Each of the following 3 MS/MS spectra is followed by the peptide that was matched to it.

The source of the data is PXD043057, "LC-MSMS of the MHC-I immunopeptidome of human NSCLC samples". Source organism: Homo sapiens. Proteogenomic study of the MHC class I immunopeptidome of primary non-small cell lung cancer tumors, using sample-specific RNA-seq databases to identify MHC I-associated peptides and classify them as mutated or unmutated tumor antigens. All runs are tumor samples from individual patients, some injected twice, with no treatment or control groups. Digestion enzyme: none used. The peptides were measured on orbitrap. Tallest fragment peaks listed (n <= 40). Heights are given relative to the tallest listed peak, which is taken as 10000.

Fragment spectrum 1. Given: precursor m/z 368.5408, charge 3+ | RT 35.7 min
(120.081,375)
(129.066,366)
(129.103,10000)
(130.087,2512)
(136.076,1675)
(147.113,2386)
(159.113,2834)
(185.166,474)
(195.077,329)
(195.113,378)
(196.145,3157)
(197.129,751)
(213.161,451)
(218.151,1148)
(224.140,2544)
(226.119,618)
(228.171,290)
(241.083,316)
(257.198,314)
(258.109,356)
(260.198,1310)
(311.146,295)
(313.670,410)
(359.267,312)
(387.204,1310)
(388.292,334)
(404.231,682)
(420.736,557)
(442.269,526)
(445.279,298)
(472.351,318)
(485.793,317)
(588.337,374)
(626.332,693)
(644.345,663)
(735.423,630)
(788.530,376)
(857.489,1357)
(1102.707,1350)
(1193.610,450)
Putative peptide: [Gln->pyro-Glu]-QLYKEQLAK
Estimated confidence: 0.90
Chemical formula: C51H82N12O15
Precursor mass error: -1.5 ppm
Measured neutral mass: 1102.601 Da
What each peak is: y1 = 147.113, y2 = 218.151, y5 = 588.337, y1-H2O = 129.103, y1-NH3 = 130.087, y4-NH3 = 442.269, a2 = 197.129, immonium Y = 136.076

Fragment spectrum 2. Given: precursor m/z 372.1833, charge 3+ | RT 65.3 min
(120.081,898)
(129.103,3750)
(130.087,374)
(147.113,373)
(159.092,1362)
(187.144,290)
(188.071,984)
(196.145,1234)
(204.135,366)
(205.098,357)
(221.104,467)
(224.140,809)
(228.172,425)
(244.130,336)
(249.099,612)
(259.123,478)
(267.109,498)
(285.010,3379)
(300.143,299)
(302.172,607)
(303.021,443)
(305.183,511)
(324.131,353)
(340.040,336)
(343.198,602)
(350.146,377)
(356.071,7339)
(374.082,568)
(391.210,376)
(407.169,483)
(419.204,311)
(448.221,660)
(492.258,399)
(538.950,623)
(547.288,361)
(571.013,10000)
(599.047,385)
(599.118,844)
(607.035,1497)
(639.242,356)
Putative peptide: MEHGIVKDW
Estimated confidence: 0.90
Chemical formula: C50H75N13O14S
Precursor mass error: +0.3 ppm
Measured neutral mass: 1113.528 Da
What each peak is: y1 = 205.098, y3 = 448.221, y4 = 547.288, y8++ = 492.258, immonium W = 159.092

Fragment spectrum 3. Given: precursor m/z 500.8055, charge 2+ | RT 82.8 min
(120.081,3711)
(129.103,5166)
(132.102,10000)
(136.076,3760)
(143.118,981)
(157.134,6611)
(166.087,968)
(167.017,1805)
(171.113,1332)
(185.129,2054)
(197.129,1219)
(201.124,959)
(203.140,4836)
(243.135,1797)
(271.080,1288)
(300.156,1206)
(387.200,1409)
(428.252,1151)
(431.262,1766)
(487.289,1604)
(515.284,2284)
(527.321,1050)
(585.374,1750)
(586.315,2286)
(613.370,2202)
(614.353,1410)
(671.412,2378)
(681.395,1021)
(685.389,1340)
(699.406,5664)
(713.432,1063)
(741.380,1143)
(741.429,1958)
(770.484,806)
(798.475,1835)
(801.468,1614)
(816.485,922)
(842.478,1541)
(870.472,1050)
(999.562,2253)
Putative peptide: ALSKEGIVAL
Estimated confidence: 0.95
Chemical formula: C45H81N11O14
Precursor mass error: +0.0 ppm
Measured neutral mass: 999.596 Da
What each peak is: y1 = 132.102, y2 = 203.140, y8 = 816.485, b2 = 185.129, b7 = 699.406, b8 = 798.475, b7-H2O = 681.395, a2 = 157.134, a7 = 671.412, a8 = 770.484, int(EGI) = 300.156, int(KEGI) = 428.252